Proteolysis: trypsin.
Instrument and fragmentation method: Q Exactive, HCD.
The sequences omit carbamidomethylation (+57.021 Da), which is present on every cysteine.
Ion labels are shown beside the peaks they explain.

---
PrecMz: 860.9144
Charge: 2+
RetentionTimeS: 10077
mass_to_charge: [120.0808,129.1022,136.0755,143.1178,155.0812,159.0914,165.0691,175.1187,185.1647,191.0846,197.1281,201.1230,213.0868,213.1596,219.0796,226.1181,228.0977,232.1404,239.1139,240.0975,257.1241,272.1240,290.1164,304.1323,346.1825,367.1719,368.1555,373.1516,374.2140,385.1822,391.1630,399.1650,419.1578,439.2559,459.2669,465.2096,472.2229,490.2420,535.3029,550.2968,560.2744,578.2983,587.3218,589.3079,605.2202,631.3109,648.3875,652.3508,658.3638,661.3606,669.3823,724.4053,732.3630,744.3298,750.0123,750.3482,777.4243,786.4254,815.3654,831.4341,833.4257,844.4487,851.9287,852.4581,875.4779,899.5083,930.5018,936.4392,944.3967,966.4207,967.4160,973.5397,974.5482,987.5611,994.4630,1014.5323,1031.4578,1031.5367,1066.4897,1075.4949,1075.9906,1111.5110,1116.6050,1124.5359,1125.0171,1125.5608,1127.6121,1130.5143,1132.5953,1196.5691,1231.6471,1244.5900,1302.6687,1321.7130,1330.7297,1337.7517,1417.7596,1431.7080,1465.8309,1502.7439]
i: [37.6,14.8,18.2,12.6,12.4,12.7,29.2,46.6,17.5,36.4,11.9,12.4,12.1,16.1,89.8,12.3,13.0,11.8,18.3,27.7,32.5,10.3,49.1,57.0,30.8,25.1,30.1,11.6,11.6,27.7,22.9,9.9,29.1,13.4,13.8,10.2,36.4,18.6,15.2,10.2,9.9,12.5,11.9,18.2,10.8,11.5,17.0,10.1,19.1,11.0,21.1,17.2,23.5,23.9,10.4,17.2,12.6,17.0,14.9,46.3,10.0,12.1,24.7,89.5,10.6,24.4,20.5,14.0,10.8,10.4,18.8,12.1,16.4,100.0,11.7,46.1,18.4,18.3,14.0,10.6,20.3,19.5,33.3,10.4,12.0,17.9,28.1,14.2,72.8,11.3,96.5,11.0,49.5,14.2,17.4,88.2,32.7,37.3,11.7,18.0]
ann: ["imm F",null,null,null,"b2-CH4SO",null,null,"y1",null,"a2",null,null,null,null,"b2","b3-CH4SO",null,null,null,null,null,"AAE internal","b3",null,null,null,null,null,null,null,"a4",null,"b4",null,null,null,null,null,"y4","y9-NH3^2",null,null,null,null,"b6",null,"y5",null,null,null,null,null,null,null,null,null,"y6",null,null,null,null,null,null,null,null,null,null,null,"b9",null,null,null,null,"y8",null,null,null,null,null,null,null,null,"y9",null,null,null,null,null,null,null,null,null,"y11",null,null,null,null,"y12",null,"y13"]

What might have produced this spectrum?
M(+15.99)AAEADEPLELNFVR (confidence 99%)

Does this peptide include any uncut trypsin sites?
None.